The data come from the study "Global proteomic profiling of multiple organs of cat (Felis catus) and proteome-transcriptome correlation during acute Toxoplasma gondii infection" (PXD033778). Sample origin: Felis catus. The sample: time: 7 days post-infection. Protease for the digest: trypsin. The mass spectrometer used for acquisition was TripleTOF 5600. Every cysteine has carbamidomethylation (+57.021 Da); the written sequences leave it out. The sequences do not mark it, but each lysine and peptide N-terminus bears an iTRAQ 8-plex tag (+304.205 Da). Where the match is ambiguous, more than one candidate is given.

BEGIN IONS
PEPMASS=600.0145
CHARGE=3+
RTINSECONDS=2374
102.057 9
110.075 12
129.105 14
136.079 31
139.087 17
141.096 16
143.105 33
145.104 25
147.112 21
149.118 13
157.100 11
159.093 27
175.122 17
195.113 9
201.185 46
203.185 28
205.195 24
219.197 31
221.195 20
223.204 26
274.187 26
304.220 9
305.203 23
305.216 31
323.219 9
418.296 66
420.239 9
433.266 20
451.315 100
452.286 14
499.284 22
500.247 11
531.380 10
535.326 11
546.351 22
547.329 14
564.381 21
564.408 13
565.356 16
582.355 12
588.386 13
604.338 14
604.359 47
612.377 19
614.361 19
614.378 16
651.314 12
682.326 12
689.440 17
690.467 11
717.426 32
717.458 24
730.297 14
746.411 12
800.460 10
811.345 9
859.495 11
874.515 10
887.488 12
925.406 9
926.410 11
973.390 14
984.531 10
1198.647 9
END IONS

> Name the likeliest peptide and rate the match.
LEGLPPSWYK (almost certain)

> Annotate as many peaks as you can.
159.093: imm. W | 418.296: b1 | 451.315: y1 | 547.329: b2 | 604.359: b3 | 614.378: y2 | 717.458: b4 | 800.460: y3 | 887.488: y4 | 984.531: y5

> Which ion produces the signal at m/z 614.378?
For m/z 614.378, the assignment is y2: the last 2 residues (YK), charge 1+.

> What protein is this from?
Polyglutamine-binding protein 1 (PQBP1, A0ABI7W333), residues 73 to 82.